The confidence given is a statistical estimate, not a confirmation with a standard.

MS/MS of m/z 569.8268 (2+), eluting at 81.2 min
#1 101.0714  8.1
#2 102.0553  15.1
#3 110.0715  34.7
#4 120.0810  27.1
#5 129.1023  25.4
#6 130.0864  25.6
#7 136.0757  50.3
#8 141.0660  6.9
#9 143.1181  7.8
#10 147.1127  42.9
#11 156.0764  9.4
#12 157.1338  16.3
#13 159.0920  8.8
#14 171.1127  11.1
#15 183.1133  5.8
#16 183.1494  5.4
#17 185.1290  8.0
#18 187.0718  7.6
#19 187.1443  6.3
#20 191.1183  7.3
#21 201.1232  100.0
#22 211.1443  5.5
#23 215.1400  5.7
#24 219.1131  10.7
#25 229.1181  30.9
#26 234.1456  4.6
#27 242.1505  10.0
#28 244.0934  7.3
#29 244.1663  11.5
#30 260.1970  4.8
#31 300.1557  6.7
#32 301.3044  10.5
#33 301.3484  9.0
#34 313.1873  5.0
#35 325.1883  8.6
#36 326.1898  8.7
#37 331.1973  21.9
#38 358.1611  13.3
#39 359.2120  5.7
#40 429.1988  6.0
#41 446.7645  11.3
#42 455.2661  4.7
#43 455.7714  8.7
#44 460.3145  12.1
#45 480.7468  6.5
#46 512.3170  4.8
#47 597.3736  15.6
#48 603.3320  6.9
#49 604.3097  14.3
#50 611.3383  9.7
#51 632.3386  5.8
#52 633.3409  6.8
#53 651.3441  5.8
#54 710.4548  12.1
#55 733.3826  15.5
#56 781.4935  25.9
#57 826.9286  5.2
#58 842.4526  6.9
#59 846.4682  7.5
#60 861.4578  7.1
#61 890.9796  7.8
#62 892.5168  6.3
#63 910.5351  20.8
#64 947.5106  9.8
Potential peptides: {"DLEALHSLLK": "99%"}
Modified residues: none | Elemental formula: C51H87N13O16 | Calculated monoisotopic mass: 1137.6394 Da | Error: -0.3 ppm | Backbone bonds with an ion: 8 of 9 | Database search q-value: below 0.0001 | Source protein: Dystonin (Dst, Q91ZU6) | Order not shown by the fragments: S7-L8
Matched peaks:
147.1127 → y1 +K
260.1970 → y2 +L
460.3145 → y4 +SL
597.3736 → y5 +H
710.4548 → y6 +L
781.4935 → y7 +A
910.5351 → y8 +E
455.7714 → y8^2
512.3170 → y9^2 +L
229.1181 → b2 +DL
358.1611 → b3 +E
429.1988 → b4 +A
129.1023 → y1-H2O
130.0864 → y1-NH3
892.5168 → y8-H2O
446.7645 → y8-H2O^2
201.1232 → a2
157.1338 → int. AL-CO
185.1290 → int. AL
102.0553 → immonium E
110.0715 → immonium H

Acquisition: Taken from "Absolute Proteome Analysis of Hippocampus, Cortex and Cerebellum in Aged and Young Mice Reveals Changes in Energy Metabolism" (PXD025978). The sample was prepared from Mus musculus. Sample conditions: strain: C57BL/10J; extract: SDS lysate, MED FASP LysC and trypsin digest. Cleavage enzyme: trypsin. Instrument used: Q Exactive HF. Fragmentation used: HCD.